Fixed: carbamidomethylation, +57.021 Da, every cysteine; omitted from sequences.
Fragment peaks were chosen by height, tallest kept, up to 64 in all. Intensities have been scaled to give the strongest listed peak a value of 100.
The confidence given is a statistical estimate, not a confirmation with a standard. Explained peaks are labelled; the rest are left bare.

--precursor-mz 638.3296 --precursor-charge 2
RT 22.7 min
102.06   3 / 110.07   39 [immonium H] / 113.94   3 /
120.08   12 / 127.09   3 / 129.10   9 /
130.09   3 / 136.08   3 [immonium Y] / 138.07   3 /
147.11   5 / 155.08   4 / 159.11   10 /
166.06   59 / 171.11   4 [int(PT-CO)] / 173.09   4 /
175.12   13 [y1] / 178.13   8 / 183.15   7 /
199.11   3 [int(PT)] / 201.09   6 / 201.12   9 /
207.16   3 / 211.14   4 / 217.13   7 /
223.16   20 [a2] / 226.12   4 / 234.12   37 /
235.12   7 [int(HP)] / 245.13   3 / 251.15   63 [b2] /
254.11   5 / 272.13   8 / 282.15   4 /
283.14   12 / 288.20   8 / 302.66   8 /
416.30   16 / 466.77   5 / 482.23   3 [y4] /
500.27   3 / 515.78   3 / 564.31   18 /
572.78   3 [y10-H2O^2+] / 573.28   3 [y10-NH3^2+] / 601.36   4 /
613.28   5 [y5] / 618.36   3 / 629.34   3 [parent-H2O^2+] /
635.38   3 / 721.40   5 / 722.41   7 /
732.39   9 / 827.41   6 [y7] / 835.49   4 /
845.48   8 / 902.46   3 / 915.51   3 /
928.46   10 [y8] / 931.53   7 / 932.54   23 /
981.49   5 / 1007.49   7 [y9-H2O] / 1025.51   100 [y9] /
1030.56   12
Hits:
- IHPTTIMSGYR (prob. 99%)
Theoretical neutral mass: 1274.6441 Da
Precursor mass error: +0.4 ppm
Bond coverage: 6 of 10
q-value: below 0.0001
Protein match: T-complex protein 1 subunit alpha (EmuJ_000826700, A0A068YEM2)
Location: 116-126
Species: Echinococcus multilocularis
Likely co-fragmented peptide: FPGQLNSDLRK, charge 2, m/z 637.85; its peaks: y1 147.11, b2 245.13, y3 416.30, y5 618.36, y7 845.48, y9 1030.56

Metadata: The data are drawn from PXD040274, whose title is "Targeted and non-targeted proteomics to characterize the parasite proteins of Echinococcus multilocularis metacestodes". Species sampled: Echinococcus multilocularis. Vesicle tissue lysed in 8 M urea, reduced, alkylated, short SDS-PAGE, lane cut into five slices, in-gel trypsin digestion; nanoLC C18 40-min gradient on Q Exactive, data-dependent top-10 label-free acquisition. Sample details: material: metacestode vesicle tissue; method: nanoLC C18, Q Exactive, data-dependent label-free. The digestion used trypsin. The method of fragmentation was HCD.